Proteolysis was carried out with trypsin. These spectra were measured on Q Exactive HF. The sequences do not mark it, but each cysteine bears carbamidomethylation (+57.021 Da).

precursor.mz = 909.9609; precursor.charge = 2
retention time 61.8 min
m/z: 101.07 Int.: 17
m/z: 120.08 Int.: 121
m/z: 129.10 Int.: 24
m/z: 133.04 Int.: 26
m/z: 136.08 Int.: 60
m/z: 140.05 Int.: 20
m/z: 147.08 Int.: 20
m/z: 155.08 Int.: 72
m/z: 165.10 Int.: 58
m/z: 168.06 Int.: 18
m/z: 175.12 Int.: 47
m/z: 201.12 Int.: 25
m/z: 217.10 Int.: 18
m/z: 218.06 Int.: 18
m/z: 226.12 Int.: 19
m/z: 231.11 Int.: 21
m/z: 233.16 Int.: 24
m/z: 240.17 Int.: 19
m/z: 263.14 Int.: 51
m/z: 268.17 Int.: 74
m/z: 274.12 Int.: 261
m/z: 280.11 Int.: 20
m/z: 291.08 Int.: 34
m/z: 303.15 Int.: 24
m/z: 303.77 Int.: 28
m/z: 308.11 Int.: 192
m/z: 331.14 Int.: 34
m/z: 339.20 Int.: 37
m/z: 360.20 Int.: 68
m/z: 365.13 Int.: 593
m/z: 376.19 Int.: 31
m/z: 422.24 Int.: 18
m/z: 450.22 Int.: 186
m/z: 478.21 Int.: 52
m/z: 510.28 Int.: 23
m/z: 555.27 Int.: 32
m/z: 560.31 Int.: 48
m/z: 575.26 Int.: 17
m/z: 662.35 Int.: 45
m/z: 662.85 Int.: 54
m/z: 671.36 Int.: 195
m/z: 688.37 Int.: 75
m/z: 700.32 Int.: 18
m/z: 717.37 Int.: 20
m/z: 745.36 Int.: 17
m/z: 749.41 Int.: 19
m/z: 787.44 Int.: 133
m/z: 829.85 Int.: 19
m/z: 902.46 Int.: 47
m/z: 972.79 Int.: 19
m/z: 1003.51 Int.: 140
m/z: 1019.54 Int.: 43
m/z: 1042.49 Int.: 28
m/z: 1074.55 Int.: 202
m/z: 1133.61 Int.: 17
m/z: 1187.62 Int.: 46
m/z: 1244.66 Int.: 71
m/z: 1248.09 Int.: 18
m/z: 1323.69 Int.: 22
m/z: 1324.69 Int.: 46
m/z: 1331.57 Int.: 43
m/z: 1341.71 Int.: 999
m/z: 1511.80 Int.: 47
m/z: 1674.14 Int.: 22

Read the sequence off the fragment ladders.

Precursor at m/z 909.9609 and 2+, hence neutral mass 1817.907 Da.

y ladder, read from the C-terminal end, beginning with water plus a proton (19.018):
y1 175.12: +156.10 = R
y3 360.20: +185.08 = tentatively A + N, or G + Q, order unknown
y5 560.31: +200.11 = tentatively L/I + S, or T + V, order unknown
y6 688.37: +128.06 = Q
y7 787.44: +99.07 = V
y8 902.46: +115.02 = D
y9 1003.51: +101.05 = T
y10 1074.55: +71.04 = A
y11 1187.62: +113.07 = L/I
y12 1244.66: +57.04 = G
y13 1341.71: +97.05 = P
y15 1511.80: +170.09 = tentatively A + V, or G + L/I, order unknown
Beyond the last y ion, up to the whole peptide (MH+): 307.11 = tentatively C(+57.02) + F, order unknown

Series: b; read from: N-terminus; start: a proton (1.007):
b2 308.11: +307.10 = tentatively C(+57.02) + F, order unknown
b3 365.13: +57.02 = G
b4 478.21: +113.08 = L/I
b5 575.26: +97.05 = P
b7 745.36: +170.10 = tentatively A + V, or G + L/I, order unknown

Sequence with mass gaps: [gap 307.10]GLPGLATDVQ[gap 200.11][gap 185.08]R. Leu and Ile weigh the same, so both are written L.

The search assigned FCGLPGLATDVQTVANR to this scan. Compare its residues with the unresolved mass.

FC(+57.02) accounts for the 307.10 gap (calc. 307.099).
TV accounts for the 200.11 gap (calc. 200.116).
AN accounts for the 185.08 gap (calc. 185.080).
Its calculated mass is 1817.909 Da, and the precursor gives 1817.907.

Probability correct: 0.99
Explained peaks:
Imm-Q	101.07
Imm-F	120.08
Imm-C(cam)	133.04
int. PG	155.08
y1	175.12
int. TV	201.12
int. CG	218.06
int. GLP	268.17
a2	280.11
b2	308.11
int. CGL	331.14
int. PGLA	339.20
y3	360.20
b3	365.13
a4	450.22
b4	478.21
int. PGLATD	555.27
y5	560.31
b5	575.26
y13-H2O++	662.35
y13-H2O++ isotope	662.85
y13++	671.36
y6	688.37
a7	717.37
b7	745.36
y7	787.44
y8	902.46
y9	1003.51
y10	1074.55
y11	1187.62
y12	1244.66
y13-H2O	1323.69
y13-NH3	1324.69
y13	1341.71
y15	1511.80